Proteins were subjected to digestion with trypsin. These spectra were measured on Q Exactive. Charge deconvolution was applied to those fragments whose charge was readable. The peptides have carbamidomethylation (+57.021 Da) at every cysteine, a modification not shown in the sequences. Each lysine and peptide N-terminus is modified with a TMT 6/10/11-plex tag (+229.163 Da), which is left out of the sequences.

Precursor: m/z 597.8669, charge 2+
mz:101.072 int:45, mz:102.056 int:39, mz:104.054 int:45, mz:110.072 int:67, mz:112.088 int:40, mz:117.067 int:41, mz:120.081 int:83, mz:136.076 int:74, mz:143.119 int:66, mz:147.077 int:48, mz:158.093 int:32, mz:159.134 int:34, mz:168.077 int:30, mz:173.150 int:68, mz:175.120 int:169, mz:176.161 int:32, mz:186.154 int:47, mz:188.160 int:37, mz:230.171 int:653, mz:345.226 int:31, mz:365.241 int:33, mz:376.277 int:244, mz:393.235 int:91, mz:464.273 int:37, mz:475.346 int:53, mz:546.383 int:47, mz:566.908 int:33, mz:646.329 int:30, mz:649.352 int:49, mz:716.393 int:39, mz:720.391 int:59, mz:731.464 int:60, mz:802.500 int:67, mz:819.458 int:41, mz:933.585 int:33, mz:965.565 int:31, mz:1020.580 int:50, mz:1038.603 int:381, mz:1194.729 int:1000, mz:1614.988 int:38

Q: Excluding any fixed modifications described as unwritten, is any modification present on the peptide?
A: No modifications to list.

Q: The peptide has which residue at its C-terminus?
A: K, that is, lysine.

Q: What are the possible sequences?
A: YAGQAVK
Est. probability: 99%
Could also be: none in contention

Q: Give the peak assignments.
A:
1194.729: p
230.171: whole tag
376.277: y1
393.235: b1
136.076: Imm-Y
802.500: y6
731.464: y5
720.391: b5
475.346: y2
649.352: b4
546.383: y3
101.072: Imm-Q
819.458: b6
464.273: b2
365.241: a1

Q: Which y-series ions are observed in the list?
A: y1, y2, y3, y5 and y6.

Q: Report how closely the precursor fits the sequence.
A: +1.5 ppm, based on a calculated m/z of 597.8660.

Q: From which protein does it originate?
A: Co-chaperonin GroES (groES, Q0KDR8), residues 70 to 76.